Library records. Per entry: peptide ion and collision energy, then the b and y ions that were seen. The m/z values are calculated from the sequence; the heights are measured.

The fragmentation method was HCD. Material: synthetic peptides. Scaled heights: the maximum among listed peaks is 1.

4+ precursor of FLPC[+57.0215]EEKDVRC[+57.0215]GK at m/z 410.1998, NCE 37
#1 (147.113,0.25) = y1
#2 (204.134,0.08) = y2
#3 (261.160,0.08) = b2
#4 (310.171,1.00) = y5++
#5 (364.165,0.19) = y3
#6 (367.684,0.03) = y6++
#7 (431.732,0.07) = y7++
#8 (459.880,0.04) = y11+++
#9 (496.253,0.08) = y8++
#10 (520.266,0.24) = y4
#11 (560.774,0.08) = y9++
#12 (619.334,0.53) = y5
#13 (640.790,0.30) = y10++
#14 (734.361,0.46) = y6
#15 (862.456,0.15) = y7
#16 (991.499,0.19) = y8

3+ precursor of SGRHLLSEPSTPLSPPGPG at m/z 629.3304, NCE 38
#1 (173.092,1.00) = y2
#2 (230.114,0.27) = y3
#3 (276.156,0.04) = b5++
#4 (301.162,0.08) = b3
#5 (327.166,0.47) = y4
#6 (332.698,0.07) = b6++
#7 (376.214,0.05) = b7++
#8 (424.219,0.92) = y5
#9 (438.221,0.09) = b4
#10 (440.735,0.15) = b8++
#11 (489.262,0.09) = b9++
#12 (511.251,0.03) = y6
#13 (532.778,0.03) = b10++
#14 (551.305,0.14) = b5
#15 (583.302,0.04) = b11++
#16 (631.828,0.02) = b12++
#17 (664.389,0.18) = b6
#18 (688.370,0.01) = b13++
#19 (721.388,0.01) = y8
#20 (751.421,0.06) = b7
#21 (880.464,0.38) = b8
#22 (977.516,0.02) = b9
#23 (1064.548,0.03) = b10
#24 (1165.596,0.07) = b11
#25 (1462.765,0.02) = b14

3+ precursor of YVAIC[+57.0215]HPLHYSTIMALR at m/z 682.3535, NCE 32
#1 (175.119,0.15) = y1
#2 (263.139,0.46) = b2
#3 (288.203,0.05) = y2
#4 (334.176,0.22) = b3
#5 (359.240,0.05) = y3
#6 (490.281,0.09) = y4
#7 (546.276,0.19) = b9++
#8 (602.829,0.03) = y10++
#9 (603.365,0.06) = y5
#10 (651.355,0.25) = y11++
#11 (704.412,0.10) = y6
#12 (719.885,0.15) = y12++
#13 (744.350,0.01) = b6
#14 (791.444,0.32) = y7
#15 (799.900,0.32) = y13++
#16 (856.442,0.23) = y14++
#17 (891.961,1.00) = y15++
#18 (941.495,0.13) = y16++
#19 (954.508,0.32) = y8
#20 (1091.567,0.19) = y9
#21 (1204.651,0.09) = y10
#22 (1301.703,0.61) = y11
#23 (1438.762,0.04) = y12
#24 (1598.793,0.01) = y13

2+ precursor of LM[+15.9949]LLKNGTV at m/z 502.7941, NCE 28
#1 (118.086,0.12) = y1
#2 (219.134,0.06) = y2
#3 (261.127,0.60) = b2
#4 (374.211,0.29) = b3
#5 (390.198,0.03) = y4
#6 (444.255,0.05) = b8++
#7 (446.252,0.14) = y8++
#8 (487.295,0.07) = b4
#9 (518.293,0.33) = y5
#10 (615.390,0.01) = b5
#11 (631.377,0.39) = y6
#12 (729.433,0.02) = b6
#13 (744.461,1.00) = y7
#14 (786.454,0.05) = b7
#15 (887.502,0.08) = b8
#16 (891.497,0.15) = y8

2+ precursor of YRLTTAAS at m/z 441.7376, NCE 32
#1 (106.050,0.54) = y1
#2 (177.087,0.25) = y2
#3 (320.172,0.07) = b2
#4 (534.303,0.09) = b4
#5 (635.351,0.34) = b5
#6 (706.388,1.00) = b6
#7 (777.425,0.30) = b7

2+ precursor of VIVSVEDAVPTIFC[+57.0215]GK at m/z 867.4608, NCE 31
#1 (147.113,0.05) = y1
#2 (204.134,0.04) = y2
#3 (213.160,0.49) = b2
#4 (312.228,0.11) = b3
#5 (364.165,0.18) = y3
#6 (399.260,0.09) = b4
#7 (498.329,0.02) = b5
#8 (511.233,0.28) = y4
#9 (624.317,0.08) = y5
#10 (725.365,0.03) = y6
#11 (742.398,0.03) = b7
#12 (761.385,0.05) = y14++
#13 (813.435,0.05) = b8
#14 (822.418,1.00) = y7
#15 (912.504,0.03) = b9
#16 (921.486,0.16) = y8
#17 (992.523,0.11) = y9
#18 (1107.550,0.14) = y10
#19 (1236.593,0.22) = y11
#20 (1335.661,0.07) = y12
#21 (1422.693,0.11) = y13
#22 (1521.762,0.06) = y14

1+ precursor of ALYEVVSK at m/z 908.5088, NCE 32
#1 (147.113,0.05) = y1
#2 (185.128,0.11) = b2
#3 (234.145,0.23) = y2
#4 (333.213,0.42) = y3
#5 (348.192,0.34) = b3
#6 (432.282,0.30) = y4
#7 (477.234,1.00) = b4
#8 (561.324,0.10) = y5
#9 (576.303,0.60) = b5
#10 (675.371,0.15) = b6
#11 (724.388,0.13) = y6
#12 (762.403,0.05) = b7